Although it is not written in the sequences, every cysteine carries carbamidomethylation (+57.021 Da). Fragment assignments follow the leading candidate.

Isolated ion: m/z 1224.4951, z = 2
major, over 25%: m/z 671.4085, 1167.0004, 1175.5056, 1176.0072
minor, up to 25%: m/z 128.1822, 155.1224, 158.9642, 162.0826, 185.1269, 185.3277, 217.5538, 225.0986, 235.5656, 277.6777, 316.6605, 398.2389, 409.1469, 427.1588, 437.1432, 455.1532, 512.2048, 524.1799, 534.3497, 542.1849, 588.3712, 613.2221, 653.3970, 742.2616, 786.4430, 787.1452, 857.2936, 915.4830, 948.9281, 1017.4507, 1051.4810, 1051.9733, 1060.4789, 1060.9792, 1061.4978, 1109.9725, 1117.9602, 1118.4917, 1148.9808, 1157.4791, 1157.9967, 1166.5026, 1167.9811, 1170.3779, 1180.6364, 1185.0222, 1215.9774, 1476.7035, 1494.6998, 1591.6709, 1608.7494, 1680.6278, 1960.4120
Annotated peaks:
- y1 +R(+10.01), 185.1269
- y3 +NV, 398.2389
- y4 +K(+8.01), 534.3497
- y5 +H, 671.4085
- y6 +D, 786.4430
- y7 +E, 915.4830
- y9 +EK(+8.01), 1180.6364
- y12 +S(+79.97)ED, 1591.6709
- y19^2+, 1167.0004
- b4, 455.1532
- b5 +S, 542.1849
- b6 +A, 613.2221
- b7 +E, 742.2616
- b8 +D, 857.2936
- y13-H3PO4, 1608.7494
- y18-H3PO4^2+, 1060.4789
- y19-H2O^2+, 1157.9967
- b4-H2O, 437.1432
- b5-H2O, 524.1799
- b11-H3PO4, 1170.3779
- a4, 427.1588
- prec-H3PO4^2+, 1175.5056
- prec-NH3^2+, 1215.9774
- int SH, 225.0986
- y18-H3PO4^2+ M+1, 1060.9792
- y18-H3PO4^2+ M+2, 1061.4978
- prec-H3PO4^2+ M+1, 1176.0072
First choice: DDSHSAEDS(+79.97)EDEK(+8.01)EDHK(+8.01)NVR(+10.01), probability 99%
Formula: C73[13C]18H141N22[15N]8O46P
Precursor error: +1.5 ppm
Cleavages seen: 13 of 19
Protein match: Nuclear ubiquitous casein and cyclin-dependent kinase substrate 1 (NUCKS1, Q9H1E3)
Position in protein: 71-90
Species: Homo sapiens
Neutral mass: 2446.976 Da

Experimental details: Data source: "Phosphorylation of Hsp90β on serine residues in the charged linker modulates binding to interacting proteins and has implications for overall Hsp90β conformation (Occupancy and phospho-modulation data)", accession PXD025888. Species sampled: Homo sapiens. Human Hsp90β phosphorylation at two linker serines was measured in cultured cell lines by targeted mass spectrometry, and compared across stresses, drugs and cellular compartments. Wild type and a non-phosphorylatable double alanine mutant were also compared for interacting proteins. The instrument was Orbitrap Fusion.